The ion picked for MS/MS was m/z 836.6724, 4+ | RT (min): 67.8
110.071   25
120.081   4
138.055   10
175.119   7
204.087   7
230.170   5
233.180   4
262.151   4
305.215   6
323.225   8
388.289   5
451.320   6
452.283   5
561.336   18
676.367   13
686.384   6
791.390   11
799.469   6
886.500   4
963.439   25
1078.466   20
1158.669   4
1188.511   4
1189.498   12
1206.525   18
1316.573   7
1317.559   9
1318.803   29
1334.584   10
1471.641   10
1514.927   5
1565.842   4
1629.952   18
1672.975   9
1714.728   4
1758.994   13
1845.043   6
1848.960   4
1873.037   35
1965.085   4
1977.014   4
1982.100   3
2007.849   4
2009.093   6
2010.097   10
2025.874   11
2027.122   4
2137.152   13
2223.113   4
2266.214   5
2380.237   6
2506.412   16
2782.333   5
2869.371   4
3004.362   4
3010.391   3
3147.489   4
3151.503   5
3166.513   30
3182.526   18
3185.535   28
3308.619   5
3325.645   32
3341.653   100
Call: [+304.2071]-FSFLSK[+304.2071]PVDENHQQDGDDDSLVSR
Match confidence: 0.99
Mass error: -0.3 ppm; Intensity explained: 50%; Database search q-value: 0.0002; Protein's organism: Rattus norvegicus
Fragment matches: 1873.037 [b11], 1318.803 [b6], 963.439 [y9], 110.071 [imm H], 1078.466 [y10], 1206.525 [y11], 561.336 [y5], 1629.952 [b9], 676.367 [y6], 1758.994 [b10], 1189.498 [y11-NH3], 791.390 [y7], 2025.874 [y18], 1471.641 [y13], 1334.584 [y12], 2010.097 [b12], 1317.559 [y12-NH3], 1316.573 [y12-H2O], 175.119 [y1], 305.215 [cleaved tag], 799.469 [b4], 686.384 [b3], 1845.043 [a11], 1514.927 [b8], 452.283 [b1], 2266.214 [b14], 1188.511 [y11-H2O], 2007.849 [y18-H2O], 262.151 [y2], 120.081 [imm F], 886.500 [b5], 1714.728 [y15], 1982.100 [a12]

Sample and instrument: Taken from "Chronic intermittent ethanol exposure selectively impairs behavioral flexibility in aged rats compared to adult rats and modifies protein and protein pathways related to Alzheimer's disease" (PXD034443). Organism(s): Rattus norvegicus. Sample details: material: hippocampus; time: aged (70 weeks old at start); tmt mix: ethanol gavage and water gavage rats; fraction: 9. Peptides were generated by digestion with trypsin. Acquired on Q Exactive HF.